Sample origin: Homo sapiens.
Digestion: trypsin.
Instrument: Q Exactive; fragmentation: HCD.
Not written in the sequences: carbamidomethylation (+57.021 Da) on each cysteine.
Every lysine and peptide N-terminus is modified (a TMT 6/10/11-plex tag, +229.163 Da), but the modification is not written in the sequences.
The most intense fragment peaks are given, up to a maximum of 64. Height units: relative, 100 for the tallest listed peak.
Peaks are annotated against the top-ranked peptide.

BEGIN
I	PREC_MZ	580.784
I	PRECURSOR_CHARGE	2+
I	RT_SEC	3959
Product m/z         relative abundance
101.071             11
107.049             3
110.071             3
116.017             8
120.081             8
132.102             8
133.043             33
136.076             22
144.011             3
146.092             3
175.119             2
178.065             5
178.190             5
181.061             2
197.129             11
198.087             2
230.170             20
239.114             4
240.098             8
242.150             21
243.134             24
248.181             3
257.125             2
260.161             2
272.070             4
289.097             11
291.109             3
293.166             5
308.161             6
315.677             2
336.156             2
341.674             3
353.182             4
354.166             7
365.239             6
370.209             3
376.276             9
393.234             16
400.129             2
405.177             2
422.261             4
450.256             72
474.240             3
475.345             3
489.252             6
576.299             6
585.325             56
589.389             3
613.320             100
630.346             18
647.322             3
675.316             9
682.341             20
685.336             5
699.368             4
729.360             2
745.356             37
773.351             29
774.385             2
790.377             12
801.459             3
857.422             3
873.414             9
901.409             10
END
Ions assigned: 101.071 = immonium Q | 132.102 = y1 | 133.043 = immonium C(cam) | 136.076 = immonium Y | 230.170 = intact tag | 242.150 = y2-18 | 243.134 = y2-17 | 257.125 = internal QQ | 260.161 = y2 | 289.097 = internal CQ | 365.239 = a1 | 370.209 = y3-18 | 393.234 = b1 | 422.261 = a2 | 450.256 = b2 | 585.325 = a3 | 613.320 = b3 | 745.356 = a4 | 773.351 = b4 | 873.414 = a5 | 901.409 = b5
Candidate: YGYCQQL (almost certain, 98%)
Modified residues: only the fixed ones | Chemical formula: C49[13C]4H78N11[15N]O15S | Explained intensity: 69% | Backbone bonds with an ion: 6 of 6 | From protein: Fibulin-5 (FBLN5, Q9UBX5) | Residues: 174-180 | Protein's organism: Homo sapiens | Precursor neutral mass: 1159.553 Da | Termini: one end was not made by the enzyme | Stretches of unproven order: none